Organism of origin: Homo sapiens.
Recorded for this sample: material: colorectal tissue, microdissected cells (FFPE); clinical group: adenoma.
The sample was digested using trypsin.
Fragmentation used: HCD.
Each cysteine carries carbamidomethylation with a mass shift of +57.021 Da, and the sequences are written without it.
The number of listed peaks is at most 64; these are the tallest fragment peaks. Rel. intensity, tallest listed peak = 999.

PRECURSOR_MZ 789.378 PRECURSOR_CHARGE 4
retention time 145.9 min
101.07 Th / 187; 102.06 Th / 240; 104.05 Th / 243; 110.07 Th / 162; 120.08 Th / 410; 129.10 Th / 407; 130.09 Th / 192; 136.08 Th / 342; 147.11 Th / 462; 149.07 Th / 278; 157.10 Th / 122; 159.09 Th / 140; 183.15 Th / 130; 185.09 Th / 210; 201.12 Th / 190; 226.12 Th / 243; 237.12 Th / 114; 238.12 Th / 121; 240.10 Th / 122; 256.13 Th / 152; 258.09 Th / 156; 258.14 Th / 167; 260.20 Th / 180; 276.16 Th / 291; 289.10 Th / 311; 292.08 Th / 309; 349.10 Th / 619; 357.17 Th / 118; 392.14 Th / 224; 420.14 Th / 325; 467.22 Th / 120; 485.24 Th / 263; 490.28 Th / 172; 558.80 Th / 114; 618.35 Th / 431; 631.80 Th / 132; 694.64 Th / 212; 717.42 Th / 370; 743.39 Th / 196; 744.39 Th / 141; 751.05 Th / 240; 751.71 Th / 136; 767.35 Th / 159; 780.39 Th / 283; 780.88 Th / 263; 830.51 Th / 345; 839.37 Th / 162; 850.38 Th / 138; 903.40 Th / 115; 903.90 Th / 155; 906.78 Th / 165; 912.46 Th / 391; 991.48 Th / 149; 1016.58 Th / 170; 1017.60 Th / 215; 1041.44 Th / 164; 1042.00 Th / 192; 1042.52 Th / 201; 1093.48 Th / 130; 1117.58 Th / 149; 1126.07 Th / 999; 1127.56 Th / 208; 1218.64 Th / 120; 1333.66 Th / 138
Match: MCGAPSATQPATAETQHIADQVRSQLEEK
Confidence: high
Modifications: only the fixed ones; Chemical formula: C129H212N40O48S2; Share of listed intensity explained: 46%; Bonds covered: 7 of 28; Source protein: Cystatin-B (CSTB, P04080); Location: 2-30; Taxon: Homo sapiens; Measured neutral mass: 3153.483 Da
Ions assigned:
m/z 147.11: y(1)
m/z 276.16: y(2)
m/z 558.80: y(9)^2
m/z 1126.07: y(20)^2
m/z 751.05: y(20)^3
m/z 912.46: y(25)^3
m/z 292.08: b(2)
m/z 349.10: b(3)
m/z 420.14: b(4)
m/z 129.10: y(1)-18
m/z 130.09: y(1)-17
m/z 258.14: y(2)-18
m/z 392.14: a(4)
m/z 226.12: int. GAP
m/z 238.12: int. APS-18
m/z 256.13: int. APS
m/z 289.10: int. CGA
m/z 357.17: int. PSAT
m/z 485.24: int. PSATQ
m/z 101.07: immonium Q
m/z 102.06: immonium E
m/z 104.05: immonium M
m/z 110.07: immonium H